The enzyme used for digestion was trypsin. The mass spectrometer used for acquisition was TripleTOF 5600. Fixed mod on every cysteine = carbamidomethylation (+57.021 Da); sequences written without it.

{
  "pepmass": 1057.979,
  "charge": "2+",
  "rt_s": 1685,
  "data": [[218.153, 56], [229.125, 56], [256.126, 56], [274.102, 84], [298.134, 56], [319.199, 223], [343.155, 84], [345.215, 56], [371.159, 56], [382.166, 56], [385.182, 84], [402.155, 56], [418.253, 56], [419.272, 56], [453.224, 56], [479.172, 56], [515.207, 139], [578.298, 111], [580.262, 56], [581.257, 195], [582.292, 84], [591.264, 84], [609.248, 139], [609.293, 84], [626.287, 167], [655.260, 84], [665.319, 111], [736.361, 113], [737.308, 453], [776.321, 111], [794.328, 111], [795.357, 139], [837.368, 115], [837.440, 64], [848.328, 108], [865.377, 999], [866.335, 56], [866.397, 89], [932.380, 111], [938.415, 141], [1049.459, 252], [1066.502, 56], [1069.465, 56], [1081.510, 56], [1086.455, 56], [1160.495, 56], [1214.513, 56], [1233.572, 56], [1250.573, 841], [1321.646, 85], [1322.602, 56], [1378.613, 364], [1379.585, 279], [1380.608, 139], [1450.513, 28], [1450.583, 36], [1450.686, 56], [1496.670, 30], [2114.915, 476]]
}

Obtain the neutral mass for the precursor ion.
Take the m/z, subtract 1.00728, multiply what remains by 2, and you get 2113.943 Da.

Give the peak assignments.
m/z 218.153: y2 +AK
m/z 319.199: y3 +T
m/z 578.298: y5 +CV
m/z 665.319: y6 +S
m/z 736.361: y7 +A
m/z 938.415: y9 +SD
m/z 1066.502: y10 +Q
m/z 1250.573: y12 +PS
m/z 1378.613: y14 +GA
m/z 298.134: b3 +[Gln->pyro-Glu]-QVS
m/z 609.248: b6 +SSH
m/z 737.308: b7 +Q
m/z 794.328: b8 +G
m/z 865.377: b9 +A
m/z 1049.459: b11 +PS
m/z 1379.585: b14 +QSD
m/z 1450.583: b15 +A
m/z 776.321: b8-H2O
m/z 1160.495: b12-NH3
m/z 580.262: b12-H2O 2+
m/z 2114.915: parent
m/z 256.126: internal APS
m/z 274.102: internal SDA
m/z 515.207: internal PSQSD

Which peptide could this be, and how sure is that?
[Gln->pyro-Glu]-QVSSSHQGAPSQSDASCVTAK (99%)

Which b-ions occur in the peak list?
b3, b6, b7, b8, b9, b11, b14 and b15.

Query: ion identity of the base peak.
m/z 865.377 is b9: the first 9 residues (QVSSSHQGA), charge 1+.

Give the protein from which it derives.
Filamin A (flna, A0A8C7P4Z3), residues 2489 to 2509.